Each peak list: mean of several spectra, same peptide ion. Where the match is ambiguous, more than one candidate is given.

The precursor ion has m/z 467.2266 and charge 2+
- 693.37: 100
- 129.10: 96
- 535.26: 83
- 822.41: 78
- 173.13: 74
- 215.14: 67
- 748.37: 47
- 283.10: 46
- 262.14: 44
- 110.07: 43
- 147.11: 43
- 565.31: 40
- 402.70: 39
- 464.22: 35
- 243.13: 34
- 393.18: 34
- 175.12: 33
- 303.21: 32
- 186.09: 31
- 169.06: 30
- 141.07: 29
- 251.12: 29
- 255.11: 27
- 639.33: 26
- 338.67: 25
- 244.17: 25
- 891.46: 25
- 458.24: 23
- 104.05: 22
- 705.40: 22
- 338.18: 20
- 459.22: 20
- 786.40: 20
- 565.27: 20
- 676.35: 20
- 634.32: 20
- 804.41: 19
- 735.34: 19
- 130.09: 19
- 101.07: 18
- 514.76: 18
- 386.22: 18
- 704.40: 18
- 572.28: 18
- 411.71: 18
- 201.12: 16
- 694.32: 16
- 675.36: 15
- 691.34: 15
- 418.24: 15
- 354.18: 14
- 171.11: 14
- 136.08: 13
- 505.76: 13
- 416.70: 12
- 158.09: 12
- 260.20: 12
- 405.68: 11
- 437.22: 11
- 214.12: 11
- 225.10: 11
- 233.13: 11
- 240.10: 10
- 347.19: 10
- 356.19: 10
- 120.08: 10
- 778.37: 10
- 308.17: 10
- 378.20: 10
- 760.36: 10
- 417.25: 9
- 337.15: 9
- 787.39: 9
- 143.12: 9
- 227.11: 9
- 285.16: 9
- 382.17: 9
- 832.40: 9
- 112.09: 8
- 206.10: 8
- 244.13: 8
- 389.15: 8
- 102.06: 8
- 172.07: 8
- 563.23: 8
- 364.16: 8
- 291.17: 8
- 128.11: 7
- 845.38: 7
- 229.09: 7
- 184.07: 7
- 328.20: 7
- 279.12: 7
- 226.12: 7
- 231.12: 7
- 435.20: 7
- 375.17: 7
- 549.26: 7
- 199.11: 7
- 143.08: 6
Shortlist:
#1 ANGGVAAMDK | 0.99
PTMs: none
Formula: C37H64N12O14S
Residues the ladder does not order: A1-N2
Fragment matches: y1 +K (147.11), y2 +D (262.14), y3 +M (393.18), y4 +A (464.22), y5 +A (535.26), y6 +V (634.32), y7 +G (691.34), y8 +G (748.37), b2 +AN (186.09), y1-H2O (129.10), y1-NH3 (130.09), y2-H2O (244.13), y3-H2O (375.17), y9-NH3 (845.38), b2-NH3 (169.06), b3-H2O (225.10), b4-NH3 (283.10), b5-NH3 (382.17), a2 (158.09), int(GGV) (214.12), int(NGG) (229.09), int(GGVA) (285.16), int(AAMD) (389.15), Imm-M (104.05)

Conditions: organism=Escherichia coli. For these spectra the fragmentation method was HCD.